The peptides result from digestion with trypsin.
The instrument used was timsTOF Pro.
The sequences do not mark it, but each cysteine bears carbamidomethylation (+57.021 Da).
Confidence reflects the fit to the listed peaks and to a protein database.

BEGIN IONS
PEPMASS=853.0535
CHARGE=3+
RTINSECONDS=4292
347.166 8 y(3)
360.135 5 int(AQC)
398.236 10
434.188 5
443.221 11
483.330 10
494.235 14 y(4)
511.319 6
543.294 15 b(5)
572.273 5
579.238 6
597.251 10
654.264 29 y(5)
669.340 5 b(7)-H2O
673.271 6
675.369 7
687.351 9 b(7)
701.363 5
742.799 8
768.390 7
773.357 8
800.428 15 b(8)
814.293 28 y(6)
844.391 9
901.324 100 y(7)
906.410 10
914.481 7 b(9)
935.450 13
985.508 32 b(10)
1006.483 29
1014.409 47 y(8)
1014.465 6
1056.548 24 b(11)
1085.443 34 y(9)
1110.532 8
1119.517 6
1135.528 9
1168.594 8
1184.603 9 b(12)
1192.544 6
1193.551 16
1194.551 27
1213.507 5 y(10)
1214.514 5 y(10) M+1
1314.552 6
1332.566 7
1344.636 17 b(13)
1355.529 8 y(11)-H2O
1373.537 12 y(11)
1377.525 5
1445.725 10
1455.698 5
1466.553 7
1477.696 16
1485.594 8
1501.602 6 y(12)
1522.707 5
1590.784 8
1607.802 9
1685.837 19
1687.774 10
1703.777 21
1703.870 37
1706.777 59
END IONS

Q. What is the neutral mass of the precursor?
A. 2556.139 Da. Working: subtract the proton mass 1.00728 from the m/z, then multiply by 3.

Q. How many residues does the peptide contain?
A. 23 residues in total.

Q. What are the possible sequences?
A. VLCGLSGINAAQCQAISCCFDGR
Probability correct: 99%
Probably co-isolated: IIGNIGEAMEAADATVK/2 at m/z 851.94, with b(4) 398.236, b(5) 511.319, y(7) 675.369, y(9) 935.450, y(10) 1006.483, y(11) 1135.528, y(12) 1192.544